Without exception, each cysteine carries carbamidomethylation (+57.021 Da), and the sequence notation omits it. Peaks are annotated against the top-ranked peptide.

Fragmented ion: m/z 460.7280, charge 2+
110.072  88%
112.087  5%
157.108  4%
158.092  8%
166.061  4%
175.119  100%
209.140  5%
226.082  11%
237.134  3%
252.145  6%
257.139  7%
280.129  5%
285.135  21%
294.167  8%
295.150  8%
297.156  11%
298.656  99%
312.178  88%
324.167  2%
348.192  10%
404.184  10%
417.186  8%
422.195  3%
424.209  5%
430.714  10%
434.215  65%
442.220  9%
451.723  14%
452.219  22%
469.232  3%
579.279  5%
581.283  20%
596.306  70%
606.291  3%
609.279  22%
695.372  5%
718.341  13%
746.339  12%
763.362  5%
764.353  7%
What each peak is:
y1+ 175.119
y2+ 312.178
y4+ 596.306
y4++ 298.656
y5+ 695.372
y5++ 348.192
b2+ 226.082
b5+ 609.279
b6+ 746.339
y1-H2O+ 157.108
y1-NH3+ 158.092
y2-H2O+ 294.167
y2-NH3+ 295.150
y3-NH3+ 442.220
y4-NH3+ 579.279
a3+ 297.156
a5+ 581.283
a6+ 718.341
prec-H2O++ 451.723
prec-NH3++ 452.219
internal VH-CO 209.140
internal VH 237.134
internal HF-CO 257.139
internal HF 285.135
internal HFH 422.195
imm H 110.072
imm R-NH3 112.087
Matches:
1) [Gln->pyro-Glu]-QNVHFHR (0.95)
PTMs: cyclisation to pyroglutamate on the N-terminus | Chemical formula: C41H57N15O10 | Precursor error: +0.2 ppm | Explained intensity: 84% | Bonds covered: 4 of 6 | Protein: Calcium/calmodulin-dependent protein kinase type II subunit delta (CAMK2D, Q13557) | Observed mass: 919.441 Da

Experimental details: Taxon: Homo sapiens. Fragmentation = HCD.